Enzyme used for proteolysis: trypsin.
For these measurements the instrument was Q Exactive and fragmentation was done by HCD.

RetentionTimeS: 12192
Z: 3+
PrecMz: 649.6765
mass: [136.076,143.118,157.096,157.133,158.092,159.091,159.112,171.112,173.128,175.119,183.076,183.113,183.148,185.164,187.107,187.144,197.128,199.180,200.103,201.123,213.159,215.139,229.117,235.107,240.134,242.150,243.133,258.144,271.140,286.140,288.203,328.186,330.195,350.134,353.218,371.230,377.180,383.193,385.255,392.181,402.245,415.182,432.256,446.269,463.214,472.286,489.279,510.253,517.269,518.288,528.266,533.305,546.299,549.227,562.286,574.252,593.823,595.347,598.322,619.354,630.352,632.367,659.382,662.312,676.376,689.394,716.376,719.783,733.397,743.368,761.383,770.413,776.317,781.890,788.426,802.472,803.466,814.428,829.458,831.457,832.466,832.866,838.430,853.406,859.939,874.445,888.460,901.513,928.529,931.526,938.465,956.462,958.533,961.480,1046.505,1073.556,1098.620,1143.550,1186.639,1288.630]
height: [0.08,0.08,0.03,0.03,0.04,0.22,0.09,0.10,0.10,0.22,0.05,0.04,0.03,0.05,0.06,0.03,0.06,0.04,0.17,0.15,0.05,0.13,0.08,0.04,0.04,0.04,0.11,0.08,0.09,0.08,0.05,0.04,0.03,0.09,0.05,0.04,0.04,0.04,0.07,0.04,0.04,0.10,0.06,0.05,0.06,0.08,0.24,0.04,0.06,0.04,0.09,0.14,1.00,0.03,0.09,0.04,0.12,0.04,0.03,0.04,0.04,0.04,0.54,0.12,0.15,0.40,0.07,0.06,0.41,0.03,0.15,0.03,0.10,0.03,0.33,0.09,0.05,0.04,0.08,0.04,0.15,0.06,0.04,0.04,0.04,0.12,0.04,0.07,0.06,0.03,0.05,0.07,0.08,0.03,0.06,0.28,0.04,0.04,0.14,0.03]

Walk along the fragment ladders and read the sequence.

The precursor has m/z 649.6765 and charge 3+, which gives a neutral mass of 1946.008 Da.

The y series goes from the C-terminus, and its starting value is water plus a proton (19.018):
y1 175.119: +156.101 = R
y2 288.203: +113.084 = L/I
y4 432.256: +144.053 = a gap, perhaps G + S
y5 489.279: +57.023 = G
y6 546.299: +57.020 = G
y7 659.382: +113.083 = L/I
y8 788.426: +129.044 = E
y9 901.513: +113.087 = L/I
y10 958.533: +57.020 = G
y11 1073.556: +115.023 = perhaps D
y12 1186.639: +113.083 = L/I
Last y ion to whole peptide (MH+): 760.38 = a gap, not read here

Starting from a proton (1.007), the b series reads from the N-terminus:
b2 200.103: +199.096 = a gap, perhaps A + Q
b3 271.140: +71.037 = A
b5 549.227: +278.087 = a gap, perhaps D + Y, or M + M(+15.99)
b6 662.312: +113.085 = L/I
b7 761.383: +99.071 = V
b? 1046.505: +285.122 = a gap, not read here
b? 1288.630: +242.125 = a gap, perhaps E + L/I, or K + N

Putting the steps together: [gap 199.096]A[gap 278.087]LVL[gap 115.023]GLELGG[gap 144.053]LR. This is not a full sequence. I and L are not distinguished.

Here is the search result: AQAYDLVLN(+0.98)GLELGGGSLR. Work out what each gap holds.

199.096: AQ, 199.096 by calculation
278.087: YD, 278.090 by calculation
115.023: N(+0.98), 115.027 by calculation
144.053: GS, 144.053 by calculation
Whole peptide: calculated 1946.011 Da, measured 1946.008.

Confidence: high, 99%
Marked peaks:
- 136.08: Imm-Y
- 143.12: int GL-28
- 158.09: y1-17
- 171.11: int GL
- 173.13: int SL-28
- 175.12: y1
- 183.08: b2-17
- 183.11: int SL-18
- 185.16: int LV-28
- 200.10: b2
- 201.12: int SL
- 213.16: int LV
- 215.14: int LE-28
- 229.12: int DL
- 235.11: int AY
- 240.13: int GSL-18
- 243.13: int LE
- 258.14: int GSL
- 271.14: b3
- 286.14: int LN(+0.98)G
- 288.20: y2
- 328.19: int DLV
- 330.20: y7(2+)
- 350.13: int AYD
- 392.18: int YDL
- 415.18: int N(+0.98)GLE
- 432.26: y4
- 463.21: int AYDL
- 489.28: y5
- 546.30: y6
- 549.23: b5
- 593.82: y12(2+)
- 659.38: y7
- 662.31: b6
- 743.37: b7-18
- 761.38: b7
- 770.41: y8-18
- 788.43: y8
- 901.51: y9
- 958.53: y10
- 1046.51: b10
- 1073.56: y11
- 1186.64: y12
- 1288.63: b12